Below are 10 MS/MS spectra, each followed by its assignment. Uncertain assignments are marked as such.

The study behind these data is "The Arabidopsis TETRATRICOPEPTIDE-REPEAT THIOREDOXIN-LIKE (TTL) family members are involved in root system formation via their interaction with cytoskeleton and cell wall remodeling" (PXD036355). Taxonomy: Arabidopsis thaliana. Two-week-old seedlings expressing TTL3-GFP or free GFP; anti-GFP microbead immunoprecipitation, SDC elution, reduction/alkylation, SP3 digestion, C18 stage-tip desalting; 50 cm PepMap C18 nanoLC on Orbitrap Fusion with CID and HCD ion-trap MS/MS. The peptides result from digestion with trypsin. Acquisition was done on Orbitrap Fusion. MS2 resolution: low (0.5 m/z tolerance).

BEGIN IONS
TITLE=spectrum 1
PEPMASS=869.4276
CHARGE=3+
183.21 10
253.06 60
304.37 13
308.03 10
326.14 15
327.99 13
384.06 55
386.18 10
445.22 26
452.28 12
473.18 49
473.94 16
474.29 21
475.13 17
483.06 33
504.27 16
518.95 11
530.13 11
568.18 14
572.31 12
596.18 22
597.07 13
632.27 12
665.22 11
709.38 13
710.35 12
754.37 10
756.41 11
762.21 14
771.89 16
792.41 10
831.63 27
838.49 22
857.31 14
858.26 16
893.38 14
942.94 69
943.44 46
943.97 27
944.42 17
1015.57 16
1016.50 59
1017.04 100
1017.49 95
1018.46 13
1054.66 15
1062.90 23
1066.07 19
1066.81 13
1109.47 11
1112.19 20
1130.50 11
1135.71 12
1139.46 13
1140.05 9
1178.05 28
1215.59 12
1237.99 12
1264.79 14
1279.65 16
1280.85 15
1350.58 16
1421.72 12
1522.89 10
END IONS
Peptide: DHMVLLEFVTAAGITHGM[+15.9949]DELYK
Assignment confidence: low, 55%
Marked peaks:
253.06  b2
384.06  b3
483.06  b4
596.18  b5
709.38  b6
762.21  y14++
838.49  b7
1062.90  y19++
1109.47  y9
1112.19  y20++
1140.05  b21-H2O++
1178.05  y21++
1279.65  y11
1280.85  y11 iso1
1350.58  y12
1421.72  y13

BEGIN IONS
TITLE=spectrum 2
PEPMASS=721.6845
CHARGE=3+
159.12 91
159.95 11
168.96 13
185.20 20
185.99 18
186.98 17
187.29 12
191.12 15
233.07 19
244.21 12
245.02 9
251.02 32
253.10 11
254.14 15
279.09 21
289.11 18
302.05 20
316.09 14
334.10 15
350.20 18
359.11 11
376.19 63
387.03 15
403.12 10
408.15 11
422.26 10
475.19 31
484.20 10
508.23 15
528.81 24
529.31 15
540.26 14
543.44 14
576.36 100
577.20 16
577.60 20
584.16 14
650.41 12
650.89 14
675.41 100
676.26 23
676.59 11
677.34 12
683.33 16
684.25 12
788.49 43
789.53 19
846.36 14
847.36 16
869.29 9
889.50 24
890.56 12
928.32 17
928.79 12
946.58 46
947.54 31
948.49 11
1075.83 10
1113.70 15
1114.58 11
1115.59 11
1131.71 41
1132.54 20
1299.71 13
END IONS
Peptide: AAQDSVC[+57.0215]DAIE[+57.0215]AIEGGPKFK
Assignment confidence: very low, 25%
Lower-ranked matches: AAQDSVC[+57.0215]DAIEAIEGGPK[+57.0215]FK - very low, 5%
The peaks do not settle the modification site.
Marked peaks, taking the likeliest candidate:
253.10  b3-H2O
254.14  b3-NH3
422.26  y3
576.36  y5
577.20  y5 iso1
846.36  y15++
847.36  b8
889.50  y16++
946.58  y9
947.54  y9 iso1

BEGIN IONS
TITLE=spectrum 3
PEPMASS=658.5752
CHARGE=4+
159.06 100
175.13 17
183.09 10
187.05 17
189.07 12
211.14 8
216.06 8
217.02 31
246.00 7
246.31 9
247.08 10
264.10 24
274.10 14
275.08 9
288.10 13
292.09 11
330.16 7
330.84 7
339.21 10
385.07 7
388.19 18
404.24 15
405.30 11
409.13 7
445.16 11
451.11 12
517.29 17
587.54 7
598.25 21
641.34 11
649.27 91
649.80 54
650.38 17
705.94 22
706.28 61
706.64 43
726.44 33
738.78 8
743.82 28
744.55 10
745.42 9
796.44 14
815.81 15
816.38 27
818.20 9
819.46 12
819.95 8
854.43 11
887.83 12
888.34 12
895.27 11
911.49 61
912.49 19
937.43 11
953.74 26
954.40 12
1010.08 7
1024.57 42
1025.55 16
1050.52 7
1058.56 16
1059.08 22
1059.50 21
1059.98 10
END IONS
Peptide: SVSELPIMHQDWLNGKEFK[+57.0215]C[+57.0215]R
Assignment confidence: low, 55%
Lower-ranked matches: SVSELPIMHQDWLNGKE[+57.0215]FKC[+57.0215]R - very low, 15%
The peaks do not settle the modification site.
Marked peaks, taking the likeliest candidate:
159.06  Imm-W
175.13  y1
187.05  b2
246.00  a3
274.10  b3
385.07  b4-H2O
649.27  y4-H2O
706.28  y16+++
726.44  b7
743.82  y17+++
796.44  y5
819.46  y12++
854.43  b15++
888.34  y13++
953.74  y14++
1010.08  y15++
1058.56  y16++

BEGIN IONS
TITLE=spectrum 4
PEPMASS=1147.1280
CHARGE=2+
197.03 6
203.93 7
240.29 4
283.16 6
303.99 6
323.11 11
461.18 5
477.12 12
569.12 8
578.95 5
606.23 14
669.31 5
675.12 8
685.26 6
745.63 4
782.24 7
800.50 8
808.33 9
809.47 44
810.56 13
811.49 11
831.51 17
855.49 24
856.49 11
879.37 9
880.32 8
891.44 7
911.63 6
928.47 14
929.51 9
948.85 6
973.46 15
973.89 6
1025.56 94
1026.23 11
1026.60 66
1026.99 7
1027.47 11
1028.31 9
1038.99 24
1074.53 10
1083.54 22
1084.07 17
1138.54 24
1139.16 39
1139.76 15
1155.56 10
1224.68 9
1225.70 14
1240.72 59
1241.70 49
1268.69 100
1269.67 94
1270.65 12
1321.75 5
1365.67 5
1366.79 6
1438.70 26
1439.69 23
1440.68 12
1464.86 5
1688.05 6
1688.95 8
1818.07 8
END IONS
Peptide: GRPK[+57.0215]APQVYTIPPPKEQMAK
Assignment confidence: moderate, 65%
Marked peaks:
197.03  b2-NH3
283.16  a3
477.12  y4
606.23  y5
831.51  y7
891.44  b8
928.47  y8
929.51  y8 iso1
1025.56  y9
1155.56  b10
1240.72  a11
1268.69  b11
1269.67  b11 iso1
1365.67  b12
1688.05  b15

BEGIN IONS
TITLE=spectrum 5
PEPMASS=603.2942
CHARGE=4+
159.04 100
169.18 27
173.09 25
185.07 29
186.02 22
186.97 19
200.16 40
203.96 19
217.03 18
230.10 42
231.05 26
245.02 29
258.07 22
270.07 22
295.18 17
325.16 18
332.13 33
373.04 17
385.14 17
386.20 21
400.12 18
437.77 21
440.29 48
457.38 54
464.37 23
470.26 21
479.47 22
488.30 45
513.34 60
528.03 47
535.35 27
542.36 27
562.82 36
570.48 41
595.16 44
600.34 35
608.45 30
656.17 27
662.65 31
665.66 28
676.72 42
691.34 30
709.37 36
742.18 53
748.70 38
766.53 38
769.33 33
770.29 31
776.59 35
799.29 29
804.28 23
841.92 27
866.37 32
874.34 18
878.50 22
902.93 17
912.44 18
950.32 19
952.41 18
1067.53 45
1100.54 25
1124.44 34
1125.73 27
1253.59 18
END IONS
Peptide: KLSAIGGDEGTAWDDGAYDGVKK[+57.0215]
Assignment confidence: low, 40%
Lower-ranked matches: KLSAIGGDEGTAWDDGAYDGVK[+57.0215]K - very low, 25%; [+57.0215]-KLSAIGGDEGTAWDDGAYDGVKK - very low, 5%; K[+57.0215]LSAIGGDEGTAWDDGAYDGVKK - very low, 5%
The peaks do not settle the modification site.
Marked peaks, taking the likeliest candidate:
159.04  Imm-W
203.96  y1
332.13  y2
400.12  b4
437.77  y11+++
470.26  y4-H2O
488.30  y4
513.34  b5
562.82  y10++
570.48  b6
656.17  y11++
691.34  y12++
742.18  y13++
766.53  y6
1100.54  b12
1124.44  y10

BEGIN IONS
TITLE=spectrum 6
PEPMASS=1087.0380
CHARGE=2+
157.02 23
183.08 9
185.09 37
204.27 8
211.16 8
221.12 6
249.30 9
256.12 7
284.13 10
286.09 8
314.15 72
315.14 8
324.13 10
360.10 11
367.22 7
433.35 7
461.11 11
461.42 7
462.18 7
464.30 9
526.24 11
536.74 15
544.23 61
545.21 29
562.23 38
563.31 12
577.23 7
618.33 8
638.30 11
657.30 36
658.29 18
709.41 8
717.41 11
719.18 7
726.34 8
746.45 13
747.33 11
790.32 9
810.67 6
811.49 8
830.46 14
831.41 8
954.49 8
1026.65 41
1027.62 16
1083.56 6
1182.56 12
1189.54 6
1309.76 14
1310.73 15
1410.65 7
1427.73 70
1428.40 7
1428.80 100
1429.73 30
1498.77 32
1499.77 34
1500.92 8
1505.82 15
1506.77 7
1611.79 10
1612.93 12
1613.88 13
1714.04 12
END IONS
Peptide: [+26.0157]-SAEFTLAPDEYITALSAYGK
Assignment confidence: high, 90%
Bond coverage: 10 of 19
Marked peaks:
157.02  a2
185.09  b2
204.27  y2
286.09  a3
314.15  b3
367.22  y3
433.35  a4
461.11  b4
544.23  b5-H2O
545.21  b5-H2O iso1
562.23  b5
563.31  b5 iso1
638.30  y6
657.30  b6-H2O
658.29  b6-H2O iso1
709.41  y7
746.45  b7
1410.65  y13-NH3
1427.73  y13
1498.77  y14
1499.77  y14 iso1
1611.79  y15
1612.93  y15 iso1

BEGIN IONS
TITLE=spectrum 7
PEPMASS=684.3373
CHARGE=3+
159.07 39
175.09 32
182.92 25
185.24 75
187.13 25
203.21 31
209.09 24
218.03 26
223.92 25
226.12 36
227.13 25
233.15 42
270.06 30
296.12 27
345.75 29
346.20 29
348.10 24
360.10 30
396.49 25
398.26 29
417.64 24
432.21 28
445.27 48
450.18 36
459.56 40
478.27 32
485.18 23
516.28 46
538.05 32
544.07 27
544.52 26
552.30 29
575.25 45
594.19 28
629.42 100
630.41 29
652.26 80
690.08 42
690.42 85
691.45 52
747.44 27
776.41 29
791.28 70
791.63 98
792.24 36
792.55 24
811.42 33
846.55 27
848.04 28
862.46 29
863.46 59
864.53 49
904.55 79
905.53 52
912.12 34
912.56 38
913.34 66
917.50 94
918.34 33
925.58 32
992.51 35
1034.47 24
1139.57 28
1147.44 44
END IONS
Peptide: DDPN[+0.9840]GKFSDGLITPDFLAK
Assignment confidence: high, 90%
Molecular formula: C92H139N21O32 | Bond coverage: 8 of 18
Marked peaks:
203.21  a2
218.03  y2
345.75  y6++
396.49  y7++
478.27  y4
538.05  y10++
690.42  y6
776.41  y14++
791.63  y7
862.46  y16++ or b8
904.55  y8
905.53  y8 iso1
917.50  b17++
1034.47  b10
1147.44  b11

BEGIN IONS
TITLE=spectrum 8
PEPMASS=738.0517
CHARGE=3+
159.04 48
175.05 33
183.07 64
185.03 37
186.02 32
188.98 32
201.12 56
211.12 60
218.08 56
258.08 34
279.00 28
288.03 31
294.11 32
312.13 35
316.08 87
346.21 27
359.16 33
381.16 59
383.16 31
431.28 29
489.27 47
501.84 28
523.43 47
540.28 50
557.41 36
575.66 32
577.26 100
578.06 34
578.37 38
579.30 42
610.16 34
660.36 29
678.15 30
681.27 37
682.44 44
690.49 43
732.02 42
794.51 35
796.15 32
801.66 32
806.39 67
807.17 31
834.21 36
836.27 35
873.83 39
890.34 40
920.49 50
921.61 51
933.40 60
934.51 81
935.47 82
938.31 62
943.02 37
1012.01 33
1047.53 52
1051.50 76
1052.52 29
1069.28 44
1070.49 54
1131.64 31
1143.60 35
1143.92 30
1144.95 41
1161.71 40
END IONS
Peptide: NVDH[+57.0215]SAIGSMPLTAALPVYAK
Assignment confidence: low, 60%
Lower-ranked matches: NVD[+57.0215]HSAIGSMPLTAALPVYAK - very low, 5%
The peaks do not settle the modification site.
Marked peaks, taking the likeliest candidate:
218.08  y2
346.21  y6++
381.16  y3
577.26  y5
578.06  y5 iso1
610.16  b5
681.27  b6 or y13++
690.49  y6
732.02  precursor-H2O+++
933.40  y9
938.31  b9
1069.28  b10
1143.60  y11

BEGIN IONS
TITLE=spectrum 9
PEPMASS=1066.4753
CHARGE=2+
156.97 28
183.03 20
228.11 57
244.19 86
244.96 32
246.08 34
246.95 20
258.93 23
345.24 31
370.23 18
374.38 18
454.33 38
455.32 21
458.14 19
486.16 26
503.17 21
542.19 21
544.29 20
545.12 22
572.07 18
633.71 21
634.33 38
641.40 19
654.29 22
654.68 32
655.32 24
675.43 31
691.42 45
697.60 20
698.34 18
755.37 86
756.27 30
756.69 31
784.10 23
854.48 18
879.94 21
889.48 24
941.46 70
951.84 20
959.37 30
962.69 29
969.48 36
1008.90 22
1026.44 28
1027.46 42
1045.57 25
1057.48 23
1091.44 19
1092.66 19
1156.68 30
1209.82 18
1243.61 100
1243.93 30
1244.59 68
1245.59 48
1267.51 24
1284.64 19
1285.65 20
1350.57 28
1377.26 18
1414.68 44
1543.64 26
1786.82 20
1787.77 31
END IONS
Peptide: SSAVDEEEEEGDVGPM[+15.9949]PLPK at M+1
Assignment confidence: high, 90%
Lower-ranked matches: SSAVDEEEEEGDVGP[+15.9949]MPLPK at M+1 - very low, 5%
The peaks do not settle the modification site.
Molecular formula: C88H139N21O38S | Bond coverage: 10 of 19
Marked peaks, taking the likeliest candidate:
156.97  b2-H2O
228.11  b3-H2O
244.19  y2
246.08  b3
345.24  b4
454.33  y4
698.34  y6
755.37  y7
756.27  y7 iso1
854.48  y8
959.37  b9-NH3
969.48  y9
1026.44  y10
1267.51  y12-NH3
1284.64  y12
1786.82  y16

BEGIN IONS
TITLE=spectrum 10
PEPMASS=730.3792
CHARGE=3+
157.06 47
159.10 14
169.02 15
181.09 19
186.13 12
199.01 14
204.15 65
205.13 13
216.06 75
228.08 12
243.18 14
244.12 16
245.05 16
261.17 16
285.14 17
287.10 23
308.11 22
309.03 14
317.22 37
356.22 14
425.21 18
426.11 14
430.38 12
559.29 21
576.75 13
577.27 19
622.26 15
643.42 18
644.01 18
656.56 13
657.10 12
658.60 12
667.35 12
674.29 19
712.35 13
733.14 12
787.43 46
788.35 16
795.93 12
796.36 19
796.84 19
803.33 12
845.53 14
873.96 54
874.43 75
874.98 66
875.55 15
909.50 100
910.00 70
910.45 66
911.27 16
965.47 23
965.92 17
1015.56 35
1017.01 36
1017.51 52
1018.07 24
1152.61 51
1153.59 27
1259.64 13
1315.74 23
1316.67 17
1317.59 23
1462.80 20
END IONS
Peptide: not identified